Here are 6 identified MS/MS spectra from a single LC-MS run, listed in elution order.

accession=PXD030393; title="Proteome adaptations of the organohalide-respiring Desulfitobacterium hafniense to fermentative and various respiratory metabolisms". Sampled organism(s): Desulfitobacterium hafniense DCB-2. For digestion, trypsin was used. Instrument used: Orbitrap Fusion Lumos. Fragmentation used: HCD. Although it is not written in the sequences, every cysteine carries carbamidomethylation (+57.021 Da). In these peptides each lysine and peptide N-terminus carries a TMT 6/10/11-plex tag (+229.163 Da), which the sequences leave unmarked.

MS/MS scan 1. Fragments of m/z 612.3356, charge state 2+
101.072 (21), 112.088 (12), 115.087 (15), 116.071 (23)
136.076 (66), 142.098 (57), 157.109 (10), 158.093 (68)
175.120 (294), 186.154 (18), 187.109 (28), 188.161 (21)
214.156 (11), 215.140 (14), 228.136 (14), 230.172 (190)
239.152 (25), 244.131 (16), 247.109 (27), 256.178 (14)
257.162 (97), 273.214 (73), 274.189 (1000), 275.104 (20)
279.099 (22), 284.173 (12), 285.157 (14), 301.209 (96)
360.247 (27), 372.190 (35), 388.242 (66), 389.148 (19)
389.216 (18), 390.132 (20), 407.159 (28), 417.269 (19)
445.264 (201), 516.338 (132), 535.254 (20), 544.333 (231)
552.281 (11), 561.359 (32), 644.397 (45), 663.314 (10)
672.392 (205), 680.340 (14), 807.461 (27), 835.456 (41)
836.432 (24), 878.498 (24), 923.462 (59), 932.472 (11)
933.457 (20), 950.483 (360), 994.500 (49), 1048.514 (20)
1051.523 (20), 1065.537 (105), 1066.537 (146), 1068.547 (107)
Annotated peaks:
m/z 101.072: immonium Q
m/z 112.088: immonium R-NH3
m/z 136.076: immonium Y
m/z 157.109: y1-H2O
m/z 158.093: y1-NH3
m/z 175.120: y1
m/z 228.136: int VQ
m/z 230.172: whole tag
m/z 244.131: int SGV
m/z 256.178: y2-H2O
m/z 257.162: y2-NH3
m/z 273.214: a1
m/z 274.189: y2
m/z 279.099: int YD
m/z 285.157: int GVQ
m/z 301.209: b1
m/z 360.247: a2
m/z 372.190: y3-NH3
m/z 388.242: b2
m/z 389.216: y3
m/z 407.159: int QYD
m/z 417.269: a3
m/z 445.264: b3
m/z 516.338: a4
m/z 535.254: y4-NH3
m/z 544.333: b4
m/z 552.281: y4
m/z 644.397: a5
m/z 663.314: y5-NH3
m/z 672.392: b5
m/z 680.340: y5
m/z 807.461: a6
m/z 835.456: b6
m/z 836.432: y7
m/z 923.462: y8
m/z 932.472: b7-H2O
m/z 933.457: b7-NH3
m/z 950.483: b7
Interpretation: ASGVQYDVR (confidence 0.99)
Theoretical neutral mass: 1222.6509 Da
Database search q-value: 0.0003

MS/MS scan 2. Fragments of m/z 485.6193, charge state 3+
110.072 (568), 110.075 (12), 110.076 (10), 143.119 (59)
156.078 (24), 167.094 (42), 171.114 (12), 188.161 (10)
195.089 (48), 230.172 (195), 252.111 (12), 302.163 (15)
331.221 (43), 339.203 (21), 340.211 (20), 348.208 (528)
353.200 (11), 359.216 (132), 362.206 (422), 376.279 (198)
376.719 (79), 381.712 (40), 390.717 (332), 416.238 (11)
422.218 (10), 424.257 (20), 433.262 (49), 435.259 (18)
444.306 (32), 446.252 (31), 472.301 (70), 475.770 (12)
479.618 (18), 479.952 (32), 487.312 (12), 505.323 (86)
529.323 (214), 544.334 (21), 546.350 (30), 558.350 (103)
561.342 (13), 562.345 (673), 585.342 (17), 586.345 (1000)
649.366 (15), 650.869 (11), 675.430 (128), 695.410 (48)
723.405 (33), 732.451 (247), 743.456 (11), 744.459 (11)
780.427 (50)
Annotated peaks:
m/z 110.072: immonium H
m/z 143.119: int IG-CO
m/z 167.094: int GH-CO
m/z 171.114: int IG
m/z 195.089: int GH
m/z 230.172: whole tag
m/z 252.111: int GGH
m/z 331.221: a1
m/z 353.200: b5-H2O++
m/z 359.216: b1
m/z 362.206: b5++
m/z 376.279: y1
m/z 381.712: b6-H2O++
m/z 390.717: b6++
m/z 435.259: y6++
m/z 444.306: a2
m/z 472.301: b2
m/z 475.770: b8++
m/z 479.618: precursor-H2O+++
m/z 487.312: y2-H2O
m/z 505.323: y2
m/z 529.323: b3
m/z 544.334: y3-H2O
m/z 558.350: a4
m/z 562.345: y3
m/z 586.345: b4
m/z 675.430: y4
m/z 695.410: a5
m/z 723.405: b5
m/z 732.451: y5
m/z 780.427: b6
Interpretation: EIGGHGIGEK (confidence 0.99)
Theoretical neutral mass: 1453.8295 Da
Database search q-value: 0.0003

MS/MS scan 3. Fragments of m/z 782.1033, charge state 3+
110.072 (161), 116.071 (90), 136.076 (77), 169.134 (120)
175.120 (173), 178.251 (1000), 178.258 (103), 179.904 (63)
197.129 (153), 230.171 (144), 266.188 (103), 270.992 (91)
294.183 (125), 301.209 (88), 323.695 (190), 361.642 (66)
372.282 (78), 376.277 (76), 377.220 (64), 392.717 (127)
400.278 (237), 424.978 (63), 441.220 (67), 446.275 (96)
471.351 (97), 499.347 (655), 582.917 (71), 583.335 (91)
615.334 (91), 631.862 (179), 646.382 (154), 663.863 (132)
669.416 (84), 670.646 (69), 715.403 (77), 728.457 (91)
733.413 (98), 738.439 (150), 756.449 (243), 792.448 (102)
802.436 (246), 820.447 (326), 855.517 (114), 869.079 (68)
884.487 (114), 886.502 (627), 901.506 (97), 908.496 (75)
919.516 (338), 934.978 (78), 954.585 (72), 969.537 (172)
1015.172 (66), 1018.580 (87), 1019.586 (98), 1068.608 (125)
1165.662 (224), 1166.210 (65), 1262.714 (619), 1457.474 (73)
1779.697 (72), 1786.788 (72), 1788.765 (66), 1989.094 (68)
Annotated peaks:
m/z 175.120: y1
m/z 230.171: whole tag
m/z 294.183: int VPP
m/z 301.209: b1
m/z 372.282: a2
m/z 400.278: b2
m/z 441.220: int PPVM(ox)
m/z 446.275: y4
m/z 471.351: a3
m/z 499.347: b3
m/z 583.335: y11-CH4SO++
m/z 615.334: y11++
m/z 631.862: y12-CH4SO++
m/z 646.382: b4
m/z 663.863: y12++
m/z 669.416: b5-CH4SO
m/z 715.403: b5-H2O
m/z 733.413: b5
m/z 756.449: b6-CH4SO
m/z 792.448: a6
m/z 802.436: b6-H2O
m/z 820.447: b6
m/z 855.517: b7-CH4SO
m/z 886.502: y8
m/z 901.506: b7-H2O
m/z 919.516: b7
m/z 954.585: b8-CH4SO
m/z 969.537: y9-CH4SO
m/z 1018.580: b8
m/z 1019.586: b8 M+1
m/z 1068.608: y10-CH4SO
m/z 1165.662: y11-CH4SO
m/z 1262.714: y12-CH4SO
Interpretation: AVVM(ox)SSVVPPVM(ox)PTLESLAR (confidence 0.99)
Theoretical neutral mass: 2343.2745 Da
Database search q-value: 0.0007

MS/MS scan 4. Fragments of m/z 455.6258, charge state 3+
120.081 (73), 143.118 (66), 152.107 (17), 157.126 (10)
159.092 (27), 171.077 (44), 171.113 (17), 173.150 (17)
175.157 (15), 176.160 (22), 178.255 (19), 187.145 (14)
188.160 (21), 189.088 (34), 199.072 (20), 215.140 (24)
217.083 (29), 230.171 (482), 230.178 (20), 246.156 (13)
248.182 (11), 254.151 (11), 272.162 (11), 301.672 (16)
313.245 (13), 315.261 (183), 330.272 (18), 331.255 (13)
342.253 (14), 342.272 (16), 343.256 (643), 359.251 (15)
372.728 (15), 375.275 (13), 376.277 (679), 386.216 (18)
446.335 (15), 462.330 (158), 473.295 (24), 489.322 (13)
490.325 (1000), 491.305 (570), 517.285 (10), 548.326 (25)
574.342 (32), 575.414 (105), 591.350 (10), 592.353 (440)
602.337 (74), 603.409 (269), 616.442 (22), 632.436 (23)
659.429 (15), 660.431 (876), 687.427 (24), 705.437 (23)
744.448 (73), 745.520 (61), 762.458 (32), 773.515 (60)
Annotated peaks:
m/z 120.081: immonium F
m/z 143.118: int IG-CO
m/z 171.113: int IG
m/z 187.145: int LT-CO
m/z 189.088: int TD-CO
m/z 199.072: int TD-H2O
m/z 215.140: int LT
m/z 217.083: int TD
m/z 230.171: whole tag
m/z 246.156: y2++
m/z 254.151: int GLT-H2O
m/z 272.162: int GLT
m/z 315.261: a1
m/z 343.256: b1
m/z 359.251: y1-NH3
m/z 372.728: y5-H2O++
m/z 376.277: y1
m/z 462.330: a2
m/z 473.295: y2-H2O
m/z 490.325: b2
m/z 491.305: y2
m/z 574.342: y3-H2O
m/z 575.414: a3
m/z 592.353: y3
m/z 603.409: b3
m/z 632.436: a4
m/z 660.431: b4
m/z 687.427: y4-H2O
m/z 705.437: y4
m/z 744.448: y5-H2O
m/z 745.520: a5
m/z 762.458: y5
m/z 773.515: b5
Interpretation: LFIGLTDK (confidence 0.99)
Theoretical neutral mass: 1363.8481 Da
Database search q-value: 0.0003

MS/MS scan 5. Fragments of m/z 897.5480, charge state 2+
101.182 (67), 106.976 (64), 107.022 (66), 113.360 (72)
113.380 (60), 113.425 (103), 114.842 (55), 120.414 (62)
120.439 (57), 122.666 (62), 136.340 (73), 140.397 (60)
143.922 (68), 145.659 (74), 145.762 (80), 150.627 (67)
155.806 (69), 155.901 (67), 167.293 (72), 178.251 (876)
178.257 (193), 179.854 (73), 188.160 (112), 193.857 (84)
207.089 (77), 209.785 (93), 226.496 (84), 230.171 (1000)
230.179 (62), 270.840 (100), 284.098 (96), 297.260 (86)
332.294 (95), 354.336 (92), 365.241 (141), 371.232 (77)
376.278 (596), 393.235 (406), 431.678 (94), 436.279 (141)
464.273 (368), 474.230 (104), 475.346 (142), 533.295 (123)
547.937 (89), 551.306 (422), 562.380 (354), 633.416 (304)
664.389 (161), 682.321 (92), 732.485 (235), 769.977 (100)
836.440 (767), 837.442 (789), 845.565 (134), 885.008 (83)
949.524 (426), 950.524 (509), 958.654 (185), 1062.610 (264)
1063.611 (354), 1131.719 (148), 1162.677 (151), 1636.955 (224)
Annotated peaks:
m/z 230.171: whole tag
m/z 365.241: a1
m/z 371.232: int IVAS
m/z 376.278: y1
m/z 393.235: b1
m/z 436.279: a2
m/z 464.273: b2
m/z 475.346: y2
m/z 533.295: b3-H2O
m/z 551.306: b3
m/z 562.380: y3
m/z 633.416: y4
m/z 664.389: b4
m/z 732.485: y5
m/z 836.440: b6
m/z 837.442: b6 M+1
m/z 845.565: y6
m/z 949.524: b7
m/z 950.524: b7 M+1
m/z 958.654: y7
m/z 1062.610: b8
Interpretation: YASIGDIIVASVK (confidence 0.99)
Theoretical neutral mass: 1793.0704 Da
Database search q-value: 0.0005

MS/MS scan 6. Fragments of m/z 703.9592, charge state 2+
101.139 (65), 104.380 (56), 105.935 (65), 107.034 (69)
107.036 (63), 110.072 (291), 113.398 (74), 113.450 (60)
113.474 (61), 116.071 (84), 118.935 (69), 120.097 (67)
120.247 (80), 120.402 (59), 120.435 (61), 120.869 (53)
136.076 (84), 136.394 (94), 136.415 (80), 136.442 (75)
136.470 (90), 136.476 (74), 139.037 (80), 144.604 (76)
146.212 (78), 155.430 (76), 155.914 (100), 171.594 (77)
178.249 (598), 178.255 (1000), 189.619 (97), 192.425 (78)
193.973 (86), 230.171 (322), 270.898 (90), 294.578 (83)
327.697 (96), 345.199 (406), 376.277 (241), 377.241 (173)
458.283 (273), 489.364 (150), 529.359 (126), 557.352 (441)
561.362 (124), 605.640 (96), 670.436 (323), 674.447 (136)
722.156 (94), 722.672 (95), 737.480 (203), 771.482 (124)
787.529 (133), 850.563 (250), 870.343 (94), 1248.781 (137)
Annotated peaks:
m/z 230.171: whole tag
m/z 345.199: b1
m/z 376.277: y1
m/z 458.283: b2
m/z 489.364: y2
m/z 529.359: a3
m/z 557.352: b3
m/z 670.436: b4
m/z 737.480: y4
m/z 771.482: b5
m/z 850.563: y5
Interpretation: DLVITFLK (confidence 0.99)
Theoretical neutral mass: 1405.8950 Da
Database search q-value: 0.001